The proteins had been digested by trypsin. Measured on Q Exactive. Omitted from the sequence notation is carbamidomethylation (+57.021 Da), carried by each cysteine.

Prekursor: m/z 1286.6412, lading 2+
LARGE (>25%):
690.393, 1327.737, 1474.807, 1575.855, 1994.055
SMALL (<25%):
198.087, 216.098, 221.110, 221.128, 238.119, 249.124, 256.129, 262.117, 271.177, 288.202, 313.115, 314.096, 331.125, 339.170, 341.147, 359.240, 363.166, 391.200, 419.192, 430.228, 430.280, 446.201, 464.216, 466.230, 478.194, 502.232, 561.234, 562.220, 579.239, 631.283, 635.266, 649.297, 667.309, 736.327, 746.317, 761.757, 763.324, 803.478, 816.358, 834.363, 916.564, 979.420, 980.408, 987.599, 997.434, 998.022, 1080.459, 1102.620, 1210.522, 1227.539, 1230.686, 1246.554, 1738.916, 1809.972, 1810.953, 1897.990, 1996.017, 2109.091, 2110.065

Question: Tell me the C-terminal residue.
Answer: Arginine, symbol R.

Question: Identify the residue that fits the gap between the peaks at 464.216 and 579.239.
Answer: The gap comes to 115.023. The residue that fits is aspartate (D), residue mass 115.027.

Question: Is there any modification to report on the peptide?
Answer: None.

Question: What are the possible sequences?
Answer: TFNTDPSAYTFPQDALLPYAALR
P(correct): 99%
Alternatives: n/a

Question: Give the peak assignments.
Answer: internal NT-H2O 198.087, internal NT 216.098, a2 221.128, internal PSA-H2O 238.119, b2 249.124, internal PSA 256.129, internal FN 262.117, y2-NH3 271.177, y2 288.202, internal NTD-H2O 313.115, internal NTD 331.125, internal PQD 341.147, y3 359.240, b3 363.166, internal PSAY 419.192, y4 430.280, b4-H2O 446.201, b4 464.216, internal FNTD 478.194, b5-H2O 561.234, b5-NH3 562.220, b5 579.239, internal PSAYTF 667.309, y6 690.393, b7 763.324, y7 803.478, b8-H2O 816.358, b8 834.363, y8 916.564, b9-H2O 979.420, b9-NH3 980.408, y9 987.599, b9 997.434, b10-H2O 1080.459, y10 1102.620, b11-H2O 1227.539, y11 1230.686, y12 1327.737, y13 1474.807, y14 1575.855, y15 1738.916, y18 1994.055

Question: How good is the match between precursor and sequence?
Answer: Calculation gives m/z 1286.6396, hence an error of +1.3 ppm.

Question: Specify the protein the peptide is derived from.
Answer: Lipoprotein (MXAN_1162, Q1DD51), residues 971 to 993.

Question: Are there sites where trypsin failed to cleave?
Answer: It has none.

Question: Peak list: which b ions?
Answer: b2, b3, b4, b5, b7, b8 and b9.